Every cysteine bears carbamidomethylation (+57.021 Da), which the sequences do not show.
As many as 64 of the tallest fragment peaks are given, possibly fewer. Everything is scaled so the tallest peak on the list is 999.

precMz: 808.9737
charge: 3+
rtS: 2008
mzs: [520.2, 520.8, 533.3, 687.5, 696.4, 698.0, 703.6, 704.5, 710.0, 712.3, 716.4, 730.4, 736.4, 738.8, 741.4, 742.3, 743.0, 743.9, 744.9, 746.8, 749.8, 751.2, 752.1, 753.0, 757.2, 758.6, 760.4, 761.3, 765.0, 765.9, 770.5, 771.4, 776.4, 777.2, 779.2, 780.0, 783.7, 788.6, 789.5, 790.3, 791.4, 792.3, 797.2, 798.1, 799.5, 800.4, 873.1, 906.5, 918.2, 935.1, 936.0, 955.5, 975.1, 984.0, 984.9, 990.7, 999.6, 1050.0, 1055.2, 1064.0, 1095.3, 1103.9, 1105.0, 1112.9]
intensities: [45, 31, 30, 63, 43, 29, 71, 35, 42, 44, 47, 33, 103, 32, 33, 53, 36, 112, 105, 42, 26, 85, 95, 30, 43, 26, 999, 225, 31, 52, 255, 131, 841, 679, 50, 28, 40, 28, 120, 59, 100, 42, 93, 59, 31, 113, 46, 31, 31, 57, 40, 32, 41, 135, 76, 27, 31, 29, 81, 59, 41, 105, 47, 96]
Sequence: AEEEGGS[+79.9663]EEEGSDRS[+79.9663]PQESKK (confidence 40%); or AEEEGGSEEEGS[+79.9663]DRS[+79.9663]PQESKK (confidence 30%); or AEEEGGSEEEGSDRS[+79.9663]PQES[+79.9663]KK (confidence 10%); or something else (confidence 20%)
Measured neutral mass: 2423.899 Da
Assigned peaks (top candidate):
- y6, 716.4
- b20+++, 760.4
- p-H3PO4+++, 776.4
- y17++, 984.0
- y19-H2O++, 1103.9
- y19++, 1112.9

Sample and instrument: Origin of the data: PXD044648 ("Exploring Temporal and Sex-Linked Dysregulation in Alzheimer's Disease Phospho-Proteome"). Taxon: Mus musculus. Sample details: material: hippocampus; time: 9 months of age; extract: TiO2-enriched phosphopeptides. Digestion enzyme: trypsin. Data were collected with CID fragmentation on LTQ Orbitrap Elite. Expect fragment mass errors of up to 0.5 m/z.